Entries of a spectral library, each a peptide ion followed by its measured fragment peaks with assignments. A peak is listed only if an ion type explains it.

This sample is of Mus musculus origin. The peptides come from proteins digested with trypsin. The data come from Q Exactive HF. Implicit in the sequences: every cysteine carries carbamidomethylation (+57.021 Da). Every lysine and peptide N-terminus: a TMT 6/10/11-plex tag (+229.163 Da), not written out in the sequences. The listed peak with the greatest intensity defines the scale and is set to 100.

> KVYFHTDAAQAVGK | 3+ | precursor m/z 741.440
110.072 | 22.3% immonium H
230.170 | 100.0% intact tag
376.276 | 32.9% y1
425.284 | 21.4% b3^2
433.297 | 38.3% y2
498.819 | 14.5% b4^2
532.367 | 21.2% y3
567.348 | 16.0% b5^2
587.430 | 17.8% b1
603.404 | 23.2% y4
666.379 | 9.5% b7-H2O^2
675.385 | 53.3% b7^2
710.904 | 13.3% b8^2
714.437 | 8.7% y5-NH3
731.463 | 8.5% y5
746.422 | 10.7% b9^2
849.561 | 12.7% b3
968.632 | 8.5% a4
996.633 | 9.1% b4
Certainty: very high

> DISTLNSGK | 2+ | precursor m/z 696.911
230.171 | 100.0% intact tag
345.198 | 25.0% b1
376.276 | 30.1% y1
430.287 | 7.0% a2
433.298 | 9.6% y2
458.282 | 6.3% b2
520.330 | 6.2% y3
545.315 | 6.5% b3
634.373 | 6.8% y4
646.366 | 6.9% b4
935.538 | 5.0% y7
Certainty: very high

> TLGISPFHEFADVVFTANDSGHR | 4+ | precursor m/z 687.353
110.072 | 100.0% immonium H
120.081 | 88.8% immonium F
175.119 | 23.8% y1
230.170 | 21.0% intact tag
267.109 | 8.8% HE internal
331.218 | 5.8% b1
456.232 | 42.7% y4
501.324 | 16.0% b3
541.815 | 28.2% b8^2
571.259 | 9.8% y5
606.336 | 59.3% b9^2
614.409 | 20.0% b4
679.870 | 16.4% b10^2
683.431 | 10.8% b5-H2O
685.302 | 19.1% y6
701.441 | 30.6% b5
715.389 | 9.9% b11^2
756.340 | 21.2% y7
772.902 | 74.4% b12^2
857.387 | 20.0% y8
917.568 | 11.6% a7
945.562 | 46.9% b7
1004.456 | 14.2% y9
Certainty: very high